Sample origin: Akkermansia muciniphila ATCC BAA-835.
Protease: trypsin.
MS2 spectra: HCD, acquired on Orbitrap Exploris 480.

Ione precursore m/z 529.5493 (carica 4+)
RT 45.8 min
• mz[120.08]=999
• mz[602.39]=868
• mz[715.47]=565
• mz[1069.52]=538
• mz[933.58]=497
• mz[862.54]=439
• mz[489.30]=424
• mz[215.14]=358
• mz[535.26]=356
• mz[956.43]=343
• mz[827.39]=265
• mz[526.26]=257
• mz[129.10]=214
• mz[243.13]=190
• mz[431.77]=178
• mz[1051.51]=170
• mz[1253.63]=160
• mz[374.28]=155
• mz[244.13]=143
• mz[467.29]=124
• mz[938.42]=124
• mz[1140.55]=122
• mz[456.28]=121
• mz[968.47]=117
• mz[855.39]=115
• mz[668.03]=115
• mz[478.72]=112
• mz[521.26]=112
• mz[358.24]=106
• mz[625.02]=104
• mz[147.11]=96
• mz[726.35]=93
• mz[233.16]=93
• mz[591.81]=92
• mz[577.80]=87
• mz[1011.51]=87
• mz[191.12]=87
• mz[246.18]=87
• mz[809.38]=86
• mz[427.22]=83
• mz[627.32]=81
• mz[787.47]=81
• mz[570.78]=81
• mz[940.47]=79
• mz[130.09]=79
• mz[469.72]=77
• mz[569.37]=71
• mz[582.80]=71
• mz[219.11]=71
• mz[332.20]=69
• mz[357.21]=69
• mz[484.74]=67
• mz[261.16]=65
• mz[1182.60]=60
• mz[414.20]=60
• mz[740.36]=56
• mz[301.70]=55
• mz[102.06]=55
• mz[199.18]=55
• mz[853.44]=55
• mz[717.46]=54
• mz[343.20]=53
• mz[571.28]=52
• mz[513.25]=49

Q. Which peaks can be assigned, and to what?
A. 120.08 = imm. F | 602.39 = y(5) | 715.47 = y(6) | 1069.52 = b(9) | 933.58 = y(8) | 862.54 = y(7) | 489.30 = y(4) | 215.14 = a(2) | 535.26 = b(9)++ | 526.26 = b(9)-H2O++ | 129.10 = y(1)-H2O | 243.13 = b(2) | 431.77 = y(7)++ | 1051.51 = b(9)-H2O | 1253.63 = b(11) | 374.28 = y(3) | 244.13 = internal-DK | 467.29 = y(8)++ | 456.28 = internal-IDKV | 968.47 = b(8) | 668.03 = y(17)+++ | 358.24 = y(6)++ | 625.02 = y(16)+++ | 147.11 = y(1) | 233.16 = internal-FL-CO | 591.81 = b(10)++ | 191.12 = internal-AF-CO | 246.18 = y(2) | 427.22 = b(7)++ | 627.32 = b(11)++ | 940.47 = a(8) | 130.09 = y(1)-NH3 | 582.80 = b(10)-H2O++ | 219.11 = internal-AF | 332.20 = internal-IAF | 357.21 = internal-IDK | 484.74 = b(8)++ | 261.16 = internal-FL | 1182.60 = b(10) | 301.70 = y(5)++ | 102.06 = imm. E | 853.44 = b(7) | 343.20 = internal-DKV

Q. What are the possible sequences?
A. LEERPIDDTIAFLIDKVK
ID confidence: 99%

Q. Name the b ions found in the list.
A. b2, b7, b8, b9, b10 and b11.

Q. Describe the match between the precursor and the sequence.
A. The deviation from the calculated m/z of 529.5479 is +2.7 ppm.

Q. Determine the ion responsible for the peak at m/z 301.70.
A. The peak at m/z 301.70 is the ion y(5)++, which here means the last 5 residues (IDKVK), charge 2+.

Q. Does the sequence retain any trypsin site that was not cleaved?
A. 1 altogether: after K16.